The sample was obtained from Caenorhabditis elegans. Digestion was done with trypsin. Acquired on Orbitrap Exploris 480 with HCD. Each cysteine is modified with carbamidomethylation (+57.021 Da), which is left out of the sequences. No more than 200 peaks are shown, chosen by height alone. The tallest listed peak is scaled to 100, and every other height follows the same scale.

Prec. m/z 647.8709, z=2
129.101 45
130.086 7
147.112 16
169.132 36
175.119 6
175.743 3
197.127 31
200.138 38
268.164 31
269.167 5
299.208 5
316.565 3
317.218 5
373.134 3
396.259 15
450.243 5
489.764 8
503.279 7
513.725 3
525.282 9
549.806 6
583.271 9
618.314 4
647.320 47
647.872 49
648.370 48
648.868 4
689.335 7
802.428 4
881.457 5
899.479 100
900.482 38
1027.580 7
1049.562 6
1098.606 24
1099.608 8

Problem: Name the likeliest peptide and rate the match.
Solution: PVAKPLADADAVK [very strong, 99%]

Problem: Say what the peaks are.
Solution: y(1) (147.11), y(3) (317.22), y(5) (503.28), y(6) (618.31), y(7) (689.34), y(8) (802.43), y(9) (899.48), y(9)++ (450.24), y(10) (1027.58), y(11) (1098.61), y(11)++ (549.81), b(2) (197.13), b(3) (268.16), b(4) (396.26), b(10)++ (489.76), b(11) (1049.56), b(11)++ (525.28), y(1)-H2O (129.10), y(1)-NH3 (130.09), y(3)-H2O (299.21), y(9)-H2O (881.46), a(2) (169.13), parent++ (647.87), internal AK (200.14), internal ADAD (373.13), internal PLADAD (583.27), b(3) 13C (269.17), parent++ 13C (648.37), parent++ 13C2 (648.87), y(9) 13C (900.48), y(11) 13C (1099.61)